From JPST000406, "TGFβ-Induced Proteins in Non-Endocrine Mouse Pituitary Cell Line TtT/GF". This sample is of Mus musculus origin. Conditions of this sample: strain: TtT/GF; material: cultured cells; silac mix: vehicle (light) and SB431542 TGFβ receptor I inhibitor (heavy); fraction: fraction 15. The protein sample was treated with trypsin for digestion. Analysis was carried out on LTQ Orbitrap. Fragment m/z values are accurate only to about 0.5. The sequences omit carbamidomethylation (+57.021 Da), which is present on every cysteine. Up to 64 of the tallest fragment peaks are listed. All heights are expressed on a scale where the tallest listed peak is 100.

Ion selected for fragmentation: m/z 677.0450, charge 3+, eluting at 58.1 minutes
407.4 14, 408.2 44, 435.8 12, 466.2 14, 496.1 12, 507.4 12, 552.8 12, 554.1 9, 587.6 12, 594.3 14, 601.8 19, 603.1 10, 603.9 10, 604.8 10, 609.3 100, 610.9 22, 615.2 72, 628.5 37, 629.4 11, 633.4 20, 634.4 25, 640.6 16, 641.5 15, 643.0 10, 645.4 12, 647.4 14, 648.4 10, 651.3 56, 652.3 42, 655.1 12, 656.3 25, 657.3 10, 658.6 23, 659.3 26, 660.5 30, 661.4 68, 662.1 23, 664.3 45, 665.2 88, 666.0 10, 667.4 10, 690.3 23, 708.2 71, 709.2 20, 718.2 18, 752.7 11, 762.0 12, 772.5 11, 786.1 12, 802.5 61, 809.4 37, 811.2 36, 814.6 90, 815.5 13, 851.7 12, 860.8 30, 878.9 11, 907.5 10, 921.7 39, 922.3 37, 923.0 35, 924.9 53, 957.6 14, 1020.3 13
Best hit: LVANHVASDISLTGGSVVQR(+6.02)
How sure: 99%
Molecular formula: C80[13C]6H147N27O29; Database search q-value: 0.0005; Protein match: Protein sel-1 homolog 1 (Sel1l, Q9Z2G6)
Labelled peaks: y3+ at 408.2 | y4+ at 507.4 | y5+ at 594.3 | y6+ at 651.3 | y7+ at 708.2 | y8+ at 809.4 | y9+ at 922.3 | b6+ at 634.4 | b9+ at 907.5 | b13++ at 661.4 | b15++ at 718.2 | b16++ at 762.0 | b17++ at 811.2 | b19++ at 924.9 | y7+ 13C at 709.2